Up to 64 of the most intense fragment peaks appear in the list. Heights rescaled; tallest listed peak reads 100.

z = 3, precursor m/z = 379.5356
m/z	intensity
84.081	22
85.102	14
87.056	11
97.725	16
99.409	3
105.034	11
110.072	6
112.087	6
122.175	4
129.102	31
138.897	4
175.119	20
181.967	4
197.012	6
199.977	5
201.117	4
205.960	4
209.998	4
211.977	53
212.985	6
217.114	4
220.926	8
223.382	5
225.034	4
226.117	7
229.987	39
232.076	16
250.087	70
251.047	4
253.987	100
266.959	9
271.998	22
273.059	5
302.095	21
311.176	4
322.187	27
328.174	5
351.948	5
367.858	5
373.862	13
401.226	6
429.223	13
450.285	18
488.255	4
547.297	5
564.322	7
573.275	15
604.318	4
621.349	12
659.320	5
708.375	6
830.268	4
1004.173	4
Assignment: GRGGTSGNKFR
Probability: 99%
PTMs: none
Elemental formula: C46H77N19O15
Monoisotopic mass: 1135.5847 Da
Share of listed intensity explained: 27%
Bonds covered: 7 of 10
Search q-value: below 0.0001
Observed mass: 1135.585 Da
Residues whose order the peaks leave open: G1-G4
Peak assignments:
* 322.187 = y2
* 84.081 = K-NH3 immonium
* 175.119 = y1
* 450.285 = y3
* 573.275 = b7
* 429.223 = b5
* 373.862 = precursor-NH3 3+
* 621.349 = y5
* 87.056 = N immonium
* 564.322 = y4
* 708.375 = y6
* 401.226 = a5
* 112.087 = R-NH3 immonium
* 328.174 = b4
* 547.297 = y4-NH3
* 604.318 = y5-NH3
* 311.176 = y5 2+

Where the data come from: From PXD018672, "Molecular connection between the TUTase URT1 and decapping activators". The origin of the sample is Arabidopsis thaliana. The proteins were cleaved with trypsin.